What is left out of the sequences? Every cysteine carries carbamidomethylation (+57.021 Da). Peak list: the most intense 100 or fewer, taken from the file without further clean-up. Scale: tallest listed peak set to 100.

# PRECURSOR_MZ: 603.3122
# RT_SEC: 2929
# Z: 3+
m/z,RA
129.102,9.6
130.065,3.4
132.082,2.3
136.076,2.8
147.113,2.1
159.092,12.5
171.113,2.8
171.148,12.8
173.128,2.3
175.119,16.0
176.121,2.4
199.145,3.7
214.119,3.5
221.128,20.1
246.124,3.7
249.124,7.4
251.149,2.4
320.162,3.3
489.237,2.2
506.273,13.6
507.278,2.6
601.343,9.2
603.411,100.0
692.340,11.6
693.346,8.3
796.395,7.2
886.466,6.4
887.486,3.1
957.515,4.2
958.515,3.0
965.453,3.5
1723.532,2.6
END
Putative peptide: KKAPDGFVSWGEPSFR
Match confidence: 90%
PTMs: none
Molecular formula: C84H122N22O23
Theoretical neutral mass: 1806.9053 Da
Precursor mass error: +5.2 ppm
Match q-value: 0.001
Neutral mass: 1806.915 Da
Marked peaks: 175.119 y1, 506.273 y4, 159.092 imm. W, 692.340 y6, 129.102 b2++, 693.346 y6 isotope, 965.453 y8, 507.278 y4 isotope, 176.121 y1 isotope

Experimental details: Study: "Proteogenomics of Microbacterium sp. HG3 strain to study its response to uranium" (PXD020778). The sample under study is from Microbacterium sp. The sample: strain: HG3. The digest was prepared with trypsin. MS used: Q Exactive HF.